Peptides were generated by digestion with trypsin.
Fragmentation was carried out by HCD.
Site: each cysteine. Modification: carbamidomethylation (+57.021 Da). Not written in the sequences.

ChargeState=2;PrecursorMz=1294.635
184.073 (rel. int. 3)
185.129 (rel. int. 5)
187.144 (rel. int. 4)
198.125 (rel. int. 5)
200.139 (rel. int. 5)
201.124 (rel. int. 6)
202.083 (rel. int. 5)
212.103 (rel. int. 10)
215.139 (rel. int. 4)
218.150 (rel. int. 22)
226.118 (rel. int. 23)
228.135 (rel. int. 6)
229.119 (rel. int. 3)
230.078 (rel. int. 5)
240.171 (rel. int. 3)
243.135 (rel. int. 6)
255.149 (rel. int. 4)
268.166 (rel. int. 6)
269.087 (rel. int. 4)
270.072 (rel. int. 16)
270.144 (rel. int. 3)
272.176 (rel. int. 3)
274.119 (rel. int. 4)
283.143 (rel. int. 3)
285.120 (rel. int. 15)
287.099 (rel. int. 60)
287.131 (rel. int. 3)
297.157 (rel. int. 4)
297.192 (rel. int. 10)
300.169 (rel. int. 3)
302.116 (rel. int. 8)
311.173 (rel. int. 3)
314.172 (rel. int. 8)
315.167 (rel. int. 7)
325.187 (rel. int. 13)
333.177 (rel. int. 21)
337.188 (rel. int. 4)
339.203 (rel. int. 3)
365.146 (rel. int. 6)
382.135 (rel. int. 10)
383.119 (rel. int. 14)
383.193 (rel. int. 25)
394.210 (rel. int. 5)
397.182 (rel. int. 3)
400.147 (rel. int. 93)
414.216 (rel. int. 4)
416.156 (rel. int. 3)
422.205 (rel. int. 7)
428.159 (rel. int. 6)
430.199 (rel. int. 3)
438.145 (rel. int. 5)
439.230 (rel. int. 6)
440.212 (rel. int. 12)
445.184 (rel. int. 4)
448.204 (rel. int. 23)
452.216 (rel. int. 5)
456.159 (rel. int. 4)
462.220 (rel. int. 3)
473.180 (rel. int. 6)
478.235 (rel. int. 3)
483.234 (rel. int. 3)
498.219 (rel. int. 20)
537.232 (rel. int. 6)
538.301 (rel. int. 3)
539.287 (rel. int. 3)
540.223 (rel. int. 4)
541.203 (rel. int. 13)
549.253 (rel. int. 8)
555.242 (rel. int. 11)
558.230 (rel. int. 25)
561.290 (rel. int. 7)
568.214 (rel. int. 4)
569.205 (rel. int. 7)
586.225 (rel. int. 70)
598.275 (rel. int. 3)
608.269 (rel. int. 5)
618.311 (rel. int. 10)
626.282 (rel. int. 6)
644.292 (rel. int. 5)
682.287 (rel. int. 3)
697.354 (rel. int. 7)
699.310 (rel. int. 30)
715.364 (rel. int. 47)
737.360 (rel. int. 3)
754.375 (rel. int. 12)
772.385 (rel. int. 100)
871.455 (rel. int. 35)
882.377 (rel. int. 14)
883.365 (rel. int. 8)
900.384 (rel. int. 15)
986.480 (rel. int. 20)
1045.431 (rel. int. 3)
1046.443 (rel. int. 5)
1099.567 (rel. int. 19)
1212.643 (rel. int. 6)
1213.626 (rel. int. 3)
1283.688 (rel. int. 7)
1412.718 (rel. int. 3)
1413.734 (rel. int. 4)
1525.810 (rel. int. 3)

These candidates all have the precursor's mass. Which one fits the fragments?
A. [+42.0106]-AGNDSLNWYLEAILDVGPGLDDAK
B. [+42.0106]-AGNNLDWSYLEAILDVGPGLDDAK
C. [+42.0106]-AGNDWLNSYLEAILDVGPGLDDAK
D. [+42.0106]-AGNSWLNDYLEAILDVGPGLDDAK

C. Ion matches (b and y): 17 for A, 16 for B, 19 for C and 17 for D.

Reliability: 0.99
Peak annotations: internal NS-H2O at 184.073, internal AI at 185.129, y2-H2O+ at 200.139, y2-NH3+ at 201.124, internal NS at 202.083, internal GPG at 212.103, internal LE-CO at 215.139, y2+ at 218.150, internal LN at 228.135, internal LD at 229.119, internal ND at 230.078, internal LE at 243.135, internal PGL at 268.166, internal WL-CO at 272.176, internal DW-CO at 274.119, b3+ at 285.120, internal GND at 287.099, internal WL at 300.169, internal DW at 302.116, internal VGPG at 311.173, internal LEA at 314.172, y3-H2O+ at 315.167, internal GPGL at 325.187, y3+ at 333.177, internal NSY at 365.146, b4-H2O+ at 382.135, b4-NH3+ at 383.119, internal PGLD at 383.193, b4+ at 400.147, internal WLN at 414.216, internal NDW at 416.156, y4-H2O+ at 430.199, y4+ at 448.204, internal GNDW at 473.180, internal PGLDD at 498.219, a5+ at 558.230, y5+ at 561.290, b5-H2O+ at 568.214, b5-NH3+ at 569.205, b5+ at 586.225, y6+ at 618.311, b6-NH3+ at 682.287, y7-H2O+ at 697.354, b6+ at 699.310, y7+ at 715.364, y8-H2O+ at 754.375, y8+ at 772.385, y9+ at 871.455, b8-H2O+ at 882.377, b8-NH3+ at 883.365, b8+ at 900.384, y10+ at 986.480, b9-H2O+ at 1045.431, y11+ at 1099.567, y12+ at 1212.643, y13+ at 1283.688, y14+ at 1412.718, y14+ isotope at 1413.734, y15+ at 1525.810